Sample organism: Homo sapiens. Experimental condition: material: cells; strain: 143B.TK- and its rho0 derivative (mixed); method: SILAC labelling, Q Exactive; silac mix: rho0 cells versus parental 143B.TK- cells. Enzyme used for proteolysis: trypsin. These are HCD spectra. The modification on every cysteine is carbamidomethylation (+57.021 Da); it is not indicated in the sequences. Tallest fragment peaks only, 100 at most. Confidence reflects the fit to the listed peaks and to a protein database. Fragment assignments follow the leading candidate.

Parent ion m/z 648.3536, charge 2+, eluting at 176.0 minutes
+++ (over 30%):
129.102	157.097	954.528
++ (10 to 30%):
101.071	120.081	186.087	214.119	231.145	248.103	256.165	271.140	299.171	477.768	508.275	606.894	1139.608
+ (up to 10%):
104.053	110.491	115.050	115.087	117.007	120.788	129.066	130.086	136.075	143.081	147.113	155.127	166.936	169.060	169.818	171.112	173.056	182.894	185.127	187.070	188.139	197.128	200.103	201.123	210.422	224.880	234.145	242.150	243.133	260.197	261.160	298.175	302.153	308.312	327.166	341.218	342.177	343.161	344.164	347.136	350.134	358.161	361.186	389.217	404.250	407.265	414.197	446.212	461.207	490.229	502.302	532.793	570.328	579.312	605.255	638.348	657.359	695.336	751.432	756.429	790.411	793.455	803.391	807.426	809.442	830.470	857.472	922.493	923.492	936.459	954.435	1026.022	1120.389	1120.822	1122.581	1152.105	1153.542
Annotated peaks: y1 +K 147.113 | y2 +L 260.197 | y3 +F 407.265 | y4 +Y 570.328 | y5 +S 657.359 | y6 +V 756.429 | y7 +T 857.472 | y8 +P 954.528 | y8^2 477.768 | y10 +GQ 1139.608 | b1 +[+43.0058]-I 157.097 | b2 +G 214.119 | b3 +Q 342.177 | y1-NH3 130.086 | y9-H2O^2 532.793 | y10-NH3 1122.581 | a1 129.102 | internal GQ 186.087 | internal TV 201.123 | internal FL 261.160 | internal PTV 298.175 | internal QPT 327.166 | internal PTVSYF 695.336 | immonium Q 101.071 | immonium F 120.081 | immonium Y 136.075
Potential peptides:
- [+43.0058]-IGQPTVSYFLK: 99%
PTMs: carbamylation on the N-terminus
Formula: C61H94N14O17
Theoretical neutral mass: 1294.6921 Da
Precursor error: +0.4 ppm
Share of listed intensity explained: 56%
Bond coverage: 10 of 10
Source protein: Large ribosomal subunit protein uL11m (MRPL11, Q9Y3B7)
Species: Homo sapiens
Stretches of unproven order: none